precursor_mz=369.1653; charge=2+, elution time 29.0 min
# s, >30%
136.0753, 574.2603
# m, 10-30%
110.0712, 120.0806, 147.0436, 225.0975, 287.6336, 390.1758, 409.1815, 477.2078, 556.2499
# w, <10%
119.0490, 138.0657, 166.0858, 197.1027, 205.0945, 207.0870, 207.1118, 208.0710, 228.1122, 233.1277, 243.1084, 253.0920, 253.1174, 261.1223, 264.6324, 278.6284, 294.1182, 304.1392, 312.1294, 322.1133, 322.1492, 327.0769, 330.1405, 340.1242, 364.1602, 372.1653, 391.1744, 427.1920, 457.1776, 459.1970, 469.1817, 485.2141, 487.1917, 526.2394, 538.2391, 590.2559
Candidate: YPSHSF
Reliability: high, 95%
Chemical formula: C35H44N8O10
Calculated mass: 736.3180 Da
Mass error: -2.7 ppm
Backbone bonds with an ion: 5 of 5
Protein: Inositol monophosphatase 1 (IMPA1, P29218)
Position in protein: 62-67
Species: Homo sapiens
Residues whose order the peaks leave open: none
Annotated peaks:
110.07,imm(H)
120.08,imm(F)
136.08,imm(Y)
166.09,y1+
197.10,int. SH-CO
207.09,int. SH-H2O
225.10,int. SH
233.13,a2+
243.11,b4++
253.12,y2+
261.12,b2+
278.63,y5-H2O++
287.63,y5++
294.12,int. SHS-H2O
304.14,int. PSH-H2O
312.13,int. SHS
322.15,int. PSH
330.14,b3-H2O+
372.17,y3-H2O+
390.18,y3+
409.18,int. PSHS
459.20,y4-H2O+
477.21,y4+
485.21,b4+
556.25,y5-H2O+
574.26,y5+

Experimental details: Taxonomy: Homo sapiens. Peptides were fragmented with HCD.